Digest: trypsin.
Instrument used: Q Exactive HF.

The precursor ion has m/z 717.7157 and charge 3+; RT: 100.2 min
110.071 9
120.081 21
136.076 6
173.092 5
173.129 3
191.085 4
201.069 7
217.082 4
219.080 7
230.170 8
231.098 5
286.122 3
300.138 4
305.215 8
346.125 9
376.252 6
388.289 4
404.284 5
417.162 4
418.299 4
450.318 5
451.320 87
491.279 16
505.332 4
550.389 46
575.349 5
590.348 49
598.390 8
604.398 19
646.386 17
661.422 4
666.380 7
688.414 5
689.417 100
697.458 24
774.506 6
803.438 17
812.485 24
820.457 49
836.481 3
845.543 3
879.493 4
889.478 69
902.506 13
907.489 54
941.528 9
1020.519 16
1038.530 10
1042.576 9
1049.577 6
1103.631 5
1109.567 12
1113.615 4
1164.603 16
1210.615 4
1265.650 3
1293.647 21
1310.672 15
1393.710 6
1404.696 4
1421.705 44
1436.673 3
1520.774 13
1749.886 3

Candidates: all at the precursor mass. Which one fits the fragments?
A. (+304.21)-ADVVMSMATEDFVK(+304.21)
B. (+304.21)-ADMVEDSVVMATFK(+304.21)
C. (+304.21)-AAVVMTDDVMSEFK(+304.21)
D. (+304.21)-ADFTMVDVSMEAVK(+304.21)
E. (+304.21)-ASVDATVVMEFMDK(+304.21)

Choice A, (+304.21)-ADVVMSMATEDFVK(+304.21). In terms of matched b and y ions, the counts are 16 for A, 4 for B, 3 for C, 4 for D and 2 for E.

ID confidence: very strong
Annotation:
m/z 120.081: F immonium
m/z 173.092: internal AT
m/z 191.085: internal MS-CO
m/z 201.069: internal MS-H2O
m/z 219.080: internal MS
m/z 231.098: internal TE
m/z 305.215: tag ion
m/z 346.125: internal TED
m/z 376.252: b1
m/z 417.162: internal ATED
m/z 451.320: y1
m/z 491.279: b2
m/z 550.389: y2
m/z 590.348: b3
m/z 661.422: a4
m/z 689.417: b4
m/z 697.458: y3
m/z 812.485: y4
m/z 820.457: b5
m/z 879.493: a6
m/z 889.478: b6-H2O
m/z 907.489: b6
m/z 941.528: y5
m/z 1020.519: b7-H2O
m/z 1038.530: b7
m/z 1042.576: y6
m/z 1109.567: b8
m/z 1113.615: y7
m/z 1210.615: b9
m/z 1436.673: b11-H2O